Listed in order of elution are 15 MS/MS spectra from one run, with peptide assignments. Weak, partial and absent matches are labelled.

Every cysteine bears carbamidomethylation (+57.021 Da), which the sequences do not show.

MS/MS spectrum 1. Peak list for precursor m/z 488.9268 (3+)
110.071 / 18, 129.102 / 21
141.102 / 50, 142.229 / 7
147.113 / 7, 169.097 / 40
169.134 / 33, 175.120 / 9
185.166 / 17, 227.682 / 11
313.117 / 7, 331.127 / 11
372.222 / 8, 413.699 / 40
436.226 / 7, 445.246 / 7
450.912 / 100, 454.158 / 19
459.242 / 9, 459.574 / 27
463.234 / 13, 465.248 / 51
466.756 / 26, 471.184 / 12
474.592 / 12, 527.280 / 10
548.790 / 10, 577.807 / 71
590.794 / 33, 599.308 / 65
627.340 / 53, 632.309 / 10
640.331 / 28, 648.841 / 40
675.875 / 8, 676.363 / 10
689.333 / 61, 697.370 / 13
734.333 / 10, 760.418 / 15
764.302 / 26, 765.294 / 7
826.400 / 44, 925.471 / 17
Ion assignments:
175.12: y1 +R
632.31: y7
689.33: y8 +G
826.40: y9 +H
413.70: y9(2+)
925.47: y10 +V
463.23: y10(2+)
548.79: y11(2+) +K[+43.0058]
599.31: y12(2+) +T
648.84: y13(2+) +V
697.37: y14(2+) +P
465.25: y14(3+)
169.10: b2 +AP
590.79: y12-NH3(2+)
640.33: y13-NH3(2+)
141.10: a2
372.22: int(VTK[+43.0058])
110.07: H immonium
Candidate peptides:
  APVTK[+43.0058]VHGGSGGAQR	moderate, 75%

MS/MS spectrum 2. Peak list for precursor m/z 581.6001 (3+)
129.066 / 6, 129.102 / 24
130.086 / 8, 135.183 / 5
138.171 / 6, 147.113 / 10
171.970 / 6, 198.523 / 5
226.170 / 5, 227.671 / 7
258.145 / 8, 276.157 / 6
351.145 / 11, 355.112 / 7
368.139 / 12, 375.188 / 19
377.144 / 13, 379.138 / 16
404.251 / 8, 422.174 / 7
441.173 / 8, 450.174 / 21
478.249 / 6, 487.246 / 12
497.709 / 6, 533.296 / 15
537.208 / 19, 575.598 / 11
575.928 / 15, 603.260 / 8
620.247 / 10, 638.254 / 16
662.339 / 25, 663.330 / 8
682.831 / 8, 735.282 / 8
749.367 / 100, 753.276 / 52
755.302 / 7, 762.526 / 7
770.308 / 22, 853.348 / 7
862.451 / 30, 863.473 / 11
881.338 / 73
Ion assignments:
147.11: y1 +K
276.16: y2 +E
404.25: y3 +K
533.30: y4 +E
662.34: y5 +E
749.37: y6 +S
375.19: y6(2+)
862.45: y7 +L
682.83: y12(2+)
379.14: b4
450.17: b5 +A
537.21: b6 +S
638.25: b7 +T
753.28: b8 +D
377.14: b8(2+)
881.34: b9 +Q
441.17: b9(2+)
497.71: b10(2+) +L
129.10: y1-H2O
130.09: y1-NH3
258.15: y2-H2O
487.25: y8-NH3(2+)
620.25: b7-H2O
368.14: b8-H2O(2+)
351.15: a4
853.35: a9
575.60: p-H2O(3+)
575.93: p-NH3(3+)
Candidate peptides:
  SN[-17.0265]GHASTDQLSEEKEK	moderate, 70%

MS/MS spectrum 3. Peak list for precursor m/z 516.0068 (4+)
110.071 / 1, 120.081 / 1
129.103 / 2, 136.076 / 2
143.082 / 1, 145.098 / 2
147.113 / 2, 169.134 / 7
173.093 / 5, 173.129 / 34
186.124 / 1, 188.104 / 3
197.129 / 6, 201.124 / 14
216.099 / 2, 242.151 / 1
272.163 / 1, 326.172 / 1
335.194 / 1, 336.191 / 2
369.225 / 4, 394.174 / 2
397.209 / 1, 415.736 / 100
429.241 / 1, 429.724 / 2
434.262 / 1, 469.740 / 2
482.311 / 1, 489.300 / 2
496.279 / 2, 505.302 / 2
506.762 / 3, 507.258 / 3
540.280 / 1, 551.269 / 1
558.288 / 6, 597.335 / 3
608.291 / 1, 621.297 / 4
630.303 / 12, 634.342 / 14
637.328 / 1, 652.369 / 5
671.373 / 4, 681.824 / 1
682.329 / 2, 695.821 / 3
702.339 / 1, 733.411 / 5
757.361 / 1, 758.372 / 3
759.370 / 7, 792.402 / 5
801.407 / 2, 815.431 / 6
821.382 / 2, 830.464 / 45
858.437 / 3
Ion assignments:
147.11: y1 +K
558.29: y5
671.37: y6 +L
336.19: y6(2+)
702.34: b6
801.41: b7 +V
469.74: b8(2+) +H
551.27: b9(2+) +Y
630.30: b11(2+) +TG
695.82: b12(2+) +M
129.10: y1-H2O
540.28: y5-H2O
621.30: b11-H2O(2+)
110.07: H immonium
136.08: Y immonium
Candidate peptides:
  RGQTCVVHYTGMLED[-18.0106]GKK	very weak, 30%
  RGQTCVVHYTGMLE[-18.0106]DGKK	very weak, 5%
Same sequence; the site is what is uncertain.

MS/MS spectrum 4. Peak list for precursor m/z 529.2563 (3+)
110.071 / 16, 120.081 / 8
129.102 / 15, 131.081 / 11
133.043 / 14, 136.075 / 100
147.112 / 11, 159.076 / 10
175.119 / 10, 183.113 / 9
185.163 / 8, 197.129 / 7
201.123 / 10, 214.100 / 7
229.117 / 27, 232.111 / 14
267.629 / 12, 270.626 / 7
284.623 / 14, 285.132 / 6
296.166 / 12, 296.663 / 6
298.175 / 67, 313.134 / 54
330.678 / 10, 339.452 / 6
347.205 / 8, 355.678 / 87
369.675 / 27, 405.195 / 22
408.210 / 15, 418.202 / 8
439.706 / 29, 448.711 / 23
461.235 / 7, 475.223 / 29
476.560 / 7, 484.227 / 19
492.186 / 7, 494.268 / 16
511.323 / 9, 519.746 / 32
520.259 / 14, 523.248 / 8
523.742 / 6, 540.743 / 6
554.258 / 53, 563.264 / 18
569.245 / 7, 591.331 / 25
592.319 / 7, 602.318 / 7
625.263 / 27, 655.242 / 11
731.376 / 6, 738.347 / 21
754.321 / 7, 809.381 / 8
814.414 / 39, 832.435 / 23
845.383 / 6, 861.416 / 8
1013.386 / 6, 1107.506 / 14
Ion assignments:
201.12: y2 +T[-18.0106]V
298.18: y3 +P
461.24: y4 +Y
408.21: b3 +RNH
284.62: b4(2+) +C
625.26: b5 +G
313.13: b5(2+)
738.35: b6 +I
369.68: b6(2+)
809.38: b7 +A
405.20: b7(2+)
448.71: b8(2+) +S
484.23: b9(2+) +A
519.75: b10(2+) +A
563.26: b11(2+) +S
183.11: y2-H2O
439.71: b8-H2O(2+)
475.22: b9-H2O(2+)
1107.51: b11-H2O
554.26: b11-H2O(2+)
523.25: p-H2O(3+)
131.08: int(AS-CO)
159.08: int(AS)
110.07: H immonium
133.04: C(cam) immonium
136.08: Y immonium
Candidate peptides:
  RNHCGIASAASYPT[-18.0106]V	strong, 85%

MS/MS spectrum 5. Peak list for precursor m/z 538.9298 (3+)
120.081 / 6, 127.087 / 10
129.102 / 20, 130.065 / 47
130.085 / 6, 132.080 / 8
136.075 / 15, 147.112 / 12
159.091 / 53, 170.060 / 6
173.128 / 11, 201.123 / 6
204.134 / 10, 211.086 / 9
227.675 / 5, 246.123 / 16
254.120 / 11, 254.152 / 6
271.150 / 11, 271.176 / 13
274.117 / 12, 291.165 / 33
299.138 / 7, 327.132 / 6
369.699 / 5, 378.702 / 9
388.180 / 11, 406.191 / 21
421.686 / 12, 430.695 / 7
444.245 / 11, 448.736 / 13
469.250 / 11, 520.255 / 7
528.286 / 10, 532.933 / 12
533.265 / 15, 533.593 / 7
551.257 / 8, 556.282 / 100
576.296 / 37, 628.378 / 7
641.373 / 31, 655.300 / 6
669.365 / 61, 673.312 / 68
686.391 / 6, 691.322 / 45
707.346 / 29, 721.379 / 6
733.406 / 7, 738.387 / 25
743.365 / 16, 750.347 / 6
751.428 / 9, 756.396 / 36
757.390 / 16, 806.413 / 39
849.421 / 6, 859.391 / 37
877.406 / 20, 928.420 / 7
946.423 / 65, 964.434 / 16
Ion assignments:
147.11: y1 +K
204.13: y2 +G
291.17: y3 +S
406.19: y4 +D
576.30: y6 +GL
673.31: y7 +D[-18.0106]
859.39: y8 +W
946.42: y9 +S
271.15: b2 +NR
469.25: b4 +PT
556.28: b5 +S
669.37: b6 +I
756.40: b7 +S
378.70: b7(2+)
520.26: b9(2+) +WD[-18.0106]
129.10: y1-H2O
130.09: y1-NH3
388.18: y4-H2O
655.30: y7-H2O
421.69: y8-NH3(2+)
928.42: y9-H2O
254.12: b2-NH3
738.39: b7-H2O
369.70: b7-H2O(2+)
528.29: a5
641.37: a6
532.93: p-H2O(3+)
173.13: int(SI-CO)
201.12: int(SI)
246.12: int(SW-CO)
274.12: int(SW)
159.09: W immonium
533.27: p-H2O(3+) 13C
Candidate peptides:
  NRPTSISWD[-18.0106]GLDSGK	strong, 90%

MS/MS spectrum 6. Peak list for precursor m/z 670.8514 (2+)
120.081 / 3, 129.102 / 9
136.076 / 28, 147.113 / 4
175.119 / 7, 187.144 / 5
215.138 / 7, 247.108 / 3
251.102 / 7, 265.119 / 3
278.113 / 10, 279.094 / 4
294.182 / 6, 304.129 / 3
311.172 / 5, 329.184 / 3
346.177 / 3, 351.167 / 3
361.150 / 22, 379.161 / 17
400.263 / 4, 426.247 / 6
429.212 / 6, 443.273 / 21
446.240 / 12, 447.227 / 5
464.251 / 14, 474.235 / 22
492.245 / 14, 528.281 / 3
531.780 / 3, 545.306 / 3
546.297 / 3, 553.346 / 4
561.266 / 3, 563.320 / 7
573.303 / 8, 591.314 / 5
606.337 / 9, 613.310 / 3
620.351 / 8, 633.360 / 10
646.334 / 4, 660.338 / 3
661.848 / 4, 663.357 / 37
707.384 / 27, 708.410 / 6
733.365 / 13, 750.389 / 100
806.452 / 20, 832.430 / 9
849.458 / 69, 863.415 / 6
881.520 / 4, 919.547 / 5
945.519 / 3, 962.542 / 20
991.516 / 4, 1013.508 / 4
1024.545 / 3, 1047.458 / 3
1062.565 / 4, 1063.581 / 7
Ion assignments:
175.12: y1 +R
443.27: y3 +PK[+43.0058]
606.34: y4 +Y
663.36: y5 +G
750.39: y6 +S
849.46: y7 +V
962.54: y8 +L
1063.58: y9 +T
278.11: b3 +GGY
379.16: b4 +T
492.25: b5 +L
591.31: b6 +V
426.25: y3-NH3
646.33: y5-NH3
733.37: y6-NH3
832.43: y7-NH3
945.52: y8-NH3
361.15: b4-H2O
474.24: b5-H2O
573.30: b6-H2O
660.34: b7-H2O
351.17: a4
464.25: a5
563.32: a6
661.85: p-H2O(2+)
187.14: int(TL-CO)
215.14: int(TL)
247.11: int(YT-H2O)
265.12: int(YT)
136.08: Y immonium
Candidate peptides:
  GGYTLVSGYPK[+43.0058]R	strong, 90%

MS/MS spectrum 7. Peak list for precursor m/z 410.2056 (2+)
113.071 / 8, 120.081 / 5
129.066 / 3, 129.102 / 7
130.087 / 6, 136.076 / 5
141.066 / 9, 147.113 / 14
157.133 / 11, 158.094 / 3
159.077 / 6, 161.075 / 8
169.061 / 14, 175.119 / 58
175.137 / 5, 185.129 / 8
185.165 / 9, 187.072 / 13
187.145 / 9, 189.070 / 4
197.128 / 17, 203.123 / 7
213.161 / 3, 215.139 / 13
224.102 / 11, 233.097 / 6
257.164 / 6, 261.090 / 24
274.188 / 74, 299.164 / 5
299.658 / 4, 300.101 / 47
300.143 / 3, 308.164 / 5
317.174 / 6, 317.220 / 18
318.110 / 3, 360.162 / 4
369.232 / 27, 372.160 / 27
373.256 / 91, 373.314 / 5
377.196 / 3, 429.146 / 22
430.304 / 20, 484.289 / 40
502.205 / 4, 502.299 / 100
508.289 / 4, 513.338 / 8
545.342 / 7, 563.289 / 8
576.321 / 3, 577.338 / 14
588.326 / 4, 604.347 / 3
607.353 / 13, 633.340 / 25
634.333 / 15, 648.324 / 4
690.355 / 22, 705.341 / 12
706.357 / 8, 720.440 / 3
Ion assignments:
175.12: y1 +R
274.19: y2 +V
373.26: y3 +V
502.30: y4 +E
633.34: y5 +M
317.17: y5(2+)
690.36: y6 +G
187.07: b2 +EG
318.11: b3 +M
158.09: y1-NH3
257.16: y2-NH3
484.29: y4-H2O
169.06: b2-H2O
300.10: b3-H2O
429.15: b4-H2O
159.08: a2
161.08: int(GM-CO)
189.07: int(GM)
233.10: int(ME-CO)
261.09: int(ME)
360.16: int(MEV)
Candidate peptides:
  EGMEVVR	very strong, 99%

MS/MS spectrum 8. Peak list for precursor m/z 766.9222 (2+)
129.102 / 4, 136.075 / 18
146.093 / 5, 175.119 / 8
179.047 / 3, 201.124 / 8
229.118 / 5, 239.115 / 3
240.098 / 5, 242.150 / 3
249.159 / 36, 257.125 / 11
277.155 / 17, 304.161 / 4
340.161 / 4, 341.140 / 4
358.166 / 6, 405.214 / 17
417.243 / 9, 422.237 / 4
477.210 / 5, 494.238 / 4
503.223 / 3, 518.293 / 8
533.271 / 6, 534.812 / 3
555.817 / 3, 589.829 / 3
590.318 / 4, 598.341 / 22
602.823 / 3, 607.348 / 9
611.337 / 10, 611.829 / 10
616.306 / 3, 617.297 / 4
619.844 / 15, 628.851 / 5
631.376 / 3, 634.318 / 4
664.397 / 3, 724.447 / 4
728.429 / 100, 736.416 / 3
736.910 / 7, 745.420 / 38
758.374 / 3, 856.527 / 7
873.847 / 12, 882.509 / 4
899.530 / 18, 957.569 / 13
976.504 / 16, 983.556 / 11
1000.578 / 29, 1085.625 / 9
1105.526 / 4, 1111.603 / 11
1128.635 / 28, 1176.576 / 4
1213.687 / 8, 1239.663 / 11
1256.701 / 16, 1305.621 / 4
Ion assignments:
175.12: y1 +R
304.16: y2 +E
417.24: y3 +L
518.29: y4 +T
631.38: y5 +L
728.43: y6 +P
899.53: y7 +K[+43.0058]
1000.58: y8 +T
1128.64: y9 +Q
1256.70: y10 +Q
628.85: y10(2+)
277.16: b2 +YI
405.21: b3 +Q
533.27: b4 +Q
634.32: b5 +T
882.51: y7-NH3
983.56: y8-NH3
1111.60: y9-NH3
555.82: y9-H2O(2+)
1239.66: y10-NH3
619.84: y10-H2O(2+)
616.31: b5-H2O
617.30: b5-NH3
249.16: a2
242.15: int(IQ)
257.13: int(QQ)
136.08: Y immonium
Candidate peptides:
  YIQQTK[+43.0058]PLTLER	strong, 90%

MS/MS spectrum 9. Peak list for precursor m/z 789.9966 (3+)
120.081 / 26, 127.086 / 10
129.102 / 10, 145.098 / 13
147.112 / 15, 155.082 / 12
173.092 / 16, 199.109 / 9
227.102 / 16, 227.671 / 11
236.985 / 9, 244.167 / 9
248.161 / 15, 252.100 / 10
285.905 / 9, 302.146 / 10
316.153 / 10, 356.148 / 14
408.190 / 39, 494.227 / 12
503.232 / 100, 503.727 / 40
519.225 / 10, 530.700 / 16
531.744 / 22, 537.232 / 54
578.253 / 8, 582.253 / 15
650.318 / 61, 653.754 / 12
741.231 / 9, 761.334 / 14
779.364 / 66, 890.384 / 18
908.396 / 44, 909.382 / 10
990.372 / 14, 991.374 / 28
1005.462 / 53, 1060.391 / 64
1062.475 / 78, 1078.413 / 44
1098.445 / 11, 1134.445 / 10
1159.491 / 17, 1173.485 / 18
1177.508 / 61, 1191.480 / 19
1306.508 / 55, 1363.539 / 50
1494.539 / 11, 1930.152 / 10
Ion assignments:
147.11: y1 +K
248.16: y2 +T
408.19: y3 +C
537.23: y4 +E
650.32: y5 +I
779.36: y6 +E
908.40: y7 +E
1005.46: y8 +P
503.23: y8(2+)
1062.48: y9 +G
531.74: y9(2+)
1177.51: y10 +D
1098.45: y19(2+)
173.09: b2 +AT
991.37: b9
1078.41: b10 +S
1191.48: b11 +L
1306.51: b12 +D
653.75: b12(2+)
1363.54: b13 +G
129.10: y1-H2O
519.23: y4-H2O
890.38: y7-H2O
494.23: y8-H2O(2+)
1159.49: y10-H2O
155.08: b2-H2O
302.15: b3-H2O
1060.39: b10-H2O
530.70: b10-H2O(2+)
1173.49: b11-H2O
145.10: a2
199.11: int(PE-CO)
227.10: int(PE)
356.15: int(PEE)
120.08: F immonium
Candidate peptides:
  ATFGCHD[-18.0106]GYSLDGPEEIECTK	moderate, 75%

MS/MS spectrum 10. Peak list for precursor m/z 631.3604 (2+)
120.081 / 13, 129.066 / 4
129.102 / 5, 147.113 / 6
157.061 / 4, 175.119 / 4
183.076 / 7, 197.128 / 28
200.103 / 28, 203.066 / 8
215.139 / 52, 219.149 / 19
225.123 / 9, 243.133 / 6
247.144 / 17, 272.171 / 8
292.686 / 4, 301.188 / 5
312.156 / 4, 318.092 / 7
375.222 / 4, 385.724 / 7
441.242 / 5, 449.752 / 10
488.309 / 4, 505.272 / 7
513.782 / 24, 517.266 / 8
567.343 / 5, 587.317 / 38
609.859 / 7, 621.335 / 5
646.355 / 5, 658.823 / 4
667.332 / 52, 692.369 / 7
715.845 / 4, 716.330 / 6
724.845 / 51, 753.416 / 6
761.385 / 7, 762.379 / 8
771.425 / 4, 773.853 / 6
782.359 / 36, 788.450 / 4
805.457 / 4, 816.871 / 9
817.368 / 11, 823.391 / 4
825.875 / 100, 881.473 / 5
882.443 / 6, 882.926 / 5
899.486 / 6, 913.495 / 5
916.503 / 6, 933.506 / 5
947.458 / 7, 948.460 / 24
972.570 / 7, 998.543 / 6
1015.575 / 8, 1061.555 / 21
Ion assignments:
147.11: y1 +K
375.22: y3 +LD
488.31: y4 +I
788.45: y6 +K[+43.0058]E
916.50: y7 +Q
1015.58: y8 +V
247.14: b2 +VF
129.10: y1-H2O
771.43: y6-NH3
385.72: y6-H2O(2+)
899.49: y7-NH3
449.75: y7-H2O(2+)
998.54: y8-NH3
219.15: a2
120.08: F immonium
Candidate peptides:
  VFVQK[+43.0058]EILDK	weak, 40%

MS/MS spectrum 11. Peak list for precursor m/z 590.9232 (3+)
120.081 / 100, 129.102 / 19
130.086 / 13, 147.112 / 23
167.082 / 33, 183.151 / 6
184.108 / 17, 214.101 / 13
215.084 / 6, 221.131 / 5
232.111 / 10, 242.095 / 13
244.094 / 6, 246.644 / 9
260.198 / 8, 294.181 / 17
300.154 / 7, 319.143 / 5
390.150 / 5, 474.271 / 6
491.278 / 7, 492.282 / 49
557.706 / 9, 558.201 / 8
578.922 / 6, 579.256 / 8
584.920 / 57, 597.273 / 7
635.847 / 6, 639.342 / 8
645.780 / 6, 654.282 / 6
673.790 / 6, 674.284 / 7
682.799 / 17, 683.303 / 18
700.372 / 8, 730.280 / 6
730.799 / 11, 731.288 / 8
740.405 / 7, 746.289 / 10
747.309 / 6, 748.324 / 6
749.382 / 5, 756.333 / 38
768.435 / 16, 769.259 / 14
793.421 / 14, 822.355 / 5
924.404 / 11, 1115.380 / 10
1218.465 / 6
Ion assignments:
147.11: y1 +K
294.18: y2 +F
492.28: y4 +PT
246.64: y4(2+)
639.34: y5 +F
740.41: y6 +T
597.27: y10(2+)
654.28: y11(2+) +N
682.80: y12(2+) +G
756.33: y13(2+) +F
129.10: y1-H2O
130.09: y1-NH3
474.27: y4-H2O
645.78: y11-NH3(2+)
673.79: y12-H2O(2+)
674.28: y12-NH3(2+)
242.10: b2-H2O
390.15: b3-NH3
769.26: b7-NH3
1115.38: b10-NH3
232.11: a2
584.92: p-H2O(3+)
120.08: F immonium
683.30: y12(2+) 13C
Candidate peptides:
  QMFGNADMNTFPTFK and a sodium ion in place of a proton (+21.982 Da), position not fixed by the fragments	strong, 90%

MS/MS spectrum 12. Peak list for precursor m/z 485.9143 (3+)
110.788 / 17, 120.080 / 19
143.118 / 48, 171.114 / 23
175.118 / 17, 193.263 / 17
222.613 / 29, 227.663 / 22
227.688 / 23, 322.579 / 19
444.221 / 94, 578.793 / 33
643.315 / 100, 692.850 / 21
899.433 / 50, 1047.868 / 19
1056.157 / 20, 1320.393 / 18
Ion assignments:
175.12: y1 +R
444.22: y4 +PGD
222.61: y4(2+)
643.32: y11(2+)
692.85: y12(2+) +V
171.11: b2 +AV
899.43: b8
143.12: a2
Candidate peptides:
  AVEYLLMGIPGDR with a sodium ion in place of a proton (+21.982 Da); the site is not settled	weak, 40%

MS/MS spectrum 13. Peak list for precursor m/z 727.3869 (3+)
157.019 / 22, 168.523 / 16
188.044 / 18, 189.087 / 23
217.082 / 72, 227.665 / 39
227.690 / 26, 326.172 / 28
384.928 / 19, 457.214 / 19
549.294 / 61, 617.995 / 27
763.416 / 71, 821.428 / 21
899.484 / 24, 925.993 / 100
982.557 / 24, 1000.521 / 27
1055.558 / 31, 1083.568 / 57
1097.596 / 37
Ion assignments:
899.48: y8
1000.52: y9 +T
1097.60: y10 +P
549.29: y10(2+)
925.99: y17(2+)
217.08: b2 +SE
1083.57: b10
189.09: a2
Candidate peptides:
  SELPLDPLPVPTEEGNPLLK + a sodium ion in place of a proton (+21.982 Da) (site open)	weak, 40%

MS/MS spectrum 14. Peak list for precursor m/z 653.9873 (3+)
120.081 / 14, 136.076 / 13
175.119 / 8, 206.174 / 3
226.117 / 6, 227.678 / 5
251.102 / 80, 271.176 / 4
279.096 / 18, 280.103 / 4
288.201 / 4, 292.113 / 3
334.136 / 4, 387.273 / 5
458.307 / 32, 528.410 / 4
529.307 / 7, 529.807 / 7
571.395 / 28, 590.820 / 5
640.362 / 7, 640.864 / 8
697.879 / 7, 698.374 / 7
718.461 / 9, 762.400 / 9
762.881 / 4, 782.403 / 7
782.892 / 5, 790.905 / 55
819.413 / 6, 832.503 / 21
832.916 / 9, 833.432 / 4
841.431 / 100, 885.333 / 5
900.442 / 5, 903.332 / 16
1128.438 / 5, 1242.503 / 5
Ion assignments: no ion series assigned
Candidate peptides: unknown

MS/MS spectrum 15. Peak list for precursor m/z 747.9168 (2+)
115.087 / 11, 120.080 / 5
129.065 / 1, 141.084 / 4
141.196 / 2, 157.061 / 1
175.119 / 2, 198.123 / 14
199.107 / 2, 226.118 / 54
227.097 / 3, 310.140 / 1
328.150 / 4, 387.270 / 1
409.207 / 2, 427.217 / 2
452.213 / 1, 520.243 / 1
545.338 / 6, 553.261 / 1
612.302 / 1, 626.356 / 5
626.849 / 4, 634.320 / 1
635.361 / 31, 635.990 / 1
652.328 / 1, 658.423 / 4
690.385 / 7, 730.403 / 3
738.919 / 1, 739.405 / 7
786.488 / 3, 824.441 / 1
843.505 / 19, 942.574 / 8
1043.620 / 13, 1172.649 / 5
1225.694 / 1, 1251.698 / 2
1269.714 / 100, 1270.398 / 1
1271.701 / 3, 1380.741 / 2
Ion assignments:
175.12: y1 +R
387.27: y3 +VL
545.34: y5 +GT
658.42: y6 +L
786.49: y7 +Q
843.51: y8 +G
942.57: y9 +V
1043.62: y10 +T
1269.71: y12 +PE
635.36: y12(2+)
226.12: b2 +PQ
452.21: b4 +PE
553.26: b5 +T
652.33: b6 +V
1251.70: y12-H2O
626.36: y12-H2O(2+)
626.85: y12-NH3(2+)
1380.74: y13-NH3
690.39: y13-H2O(2+)
634.32: b6-H2O
198.12: a2
739.41: p-NH3(2+)
310.14: int(PET-H2O)
328.15: int(PET)
427.22: int(PETV)
612.30: int(PETVGQ)
Candidate peptides:
  PQPETVGQLGTVLR	very strong, 99%

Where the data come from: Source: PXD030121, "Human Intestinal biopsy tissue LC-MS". Sample origin: Homo sapiens. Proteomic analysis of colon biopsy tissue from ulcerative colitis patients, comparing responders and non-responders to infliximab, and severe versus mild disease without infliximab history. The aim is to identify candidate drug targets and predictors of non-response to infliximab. Sample conditions: material: colon biopsy tissue; clinical group: severe ulcerative colitis; treatment: none (no infliximab history). Enzyme: trypsin. Instrument used: Orbitrap Exploris 480. Fragmentation used: HCD.